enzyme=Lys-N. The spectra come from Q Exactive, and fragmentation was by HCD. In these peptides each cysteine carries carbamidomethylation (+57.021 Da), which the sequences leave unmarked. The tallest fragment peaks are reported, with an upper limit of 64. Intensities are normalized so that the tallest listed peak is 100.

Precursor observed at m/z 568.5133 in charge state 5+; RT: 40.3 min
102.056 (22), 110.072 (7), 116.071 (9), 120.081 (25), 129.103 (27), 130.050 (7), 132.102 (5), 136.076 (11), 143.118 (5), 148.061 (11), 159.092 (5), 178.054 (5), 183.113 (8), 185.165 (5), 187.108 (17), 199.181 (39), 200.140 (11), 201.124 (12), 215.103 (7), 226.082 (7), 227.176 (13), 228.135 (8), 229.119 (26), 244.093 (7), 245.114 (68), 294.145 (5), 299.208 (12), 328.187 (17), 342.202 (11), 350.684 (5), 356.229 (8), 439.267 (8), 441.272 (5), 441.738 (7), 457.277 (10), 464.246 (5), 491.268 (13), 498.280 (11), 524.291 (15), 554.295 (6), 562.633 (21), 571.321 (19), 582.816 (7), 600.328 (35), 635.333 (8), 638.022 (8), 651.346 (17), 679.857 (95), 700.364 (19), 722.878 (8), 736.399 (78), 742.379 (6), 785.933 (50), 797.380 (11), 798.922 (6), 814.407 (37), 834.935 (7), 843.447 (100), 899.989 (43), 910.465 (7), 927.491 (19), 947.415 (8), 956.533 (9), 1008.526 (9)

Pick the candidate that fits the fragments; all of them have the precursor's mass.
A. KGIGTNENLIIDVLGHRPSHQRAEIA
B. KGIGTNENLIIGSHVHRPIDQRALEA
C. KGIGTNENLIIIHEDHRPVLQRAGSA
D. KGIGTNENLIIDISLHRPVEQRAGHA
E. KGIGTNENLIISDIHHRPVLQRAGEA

The answer is KGIGTNENLIIDVLGHRPSHQRAEIA, option A. Per candidate, the matched b and y ions number 23 for A, 15 for B, 15 for C, 17 for D and 15 for E.

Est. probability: 99%
Assignments:
1008.526,y9
582.816,y10++ +R
651.346,y11++ +H
679.857,y12++ +G
736.399,y13++ +L
491.268,y13+++
785.933,y14++ +V
524.291,y14+++
843.447,y15++ +D
562.633,y15+++
899.989,y16++ +I
600.328,y16+++
956.533,y17++ +I
638.022,y17+++
299.208,b3 +KGI
356.229,b4 +G
457.277,b5 +T
571.321,b6 +N
700.364,b7 +E
350.684,b7++
814.407,b8 +N
927.491,b9 +L
464.246,b9++
834.935,y15-NH3++
439.267,b5-H2O
554.295,b6-NH3
797.380,b8-NH3
910.465,b9-NH3
187.108,int(DV-CO)
199.181,int(LI-CO)
200.140,int(NL-CO)
201.124,int(ID-CO)
215.103,int(DV)
226.082,int(NE-H2O)
227.176,int(LI)
228.135,int(NL)
229.119,int(ID)
244.093,int(NE)
328.187,int(IDV)
342.202,int(IID)
441.272,int(IIDV)
102.056,imm(E)
110.072,imm(H)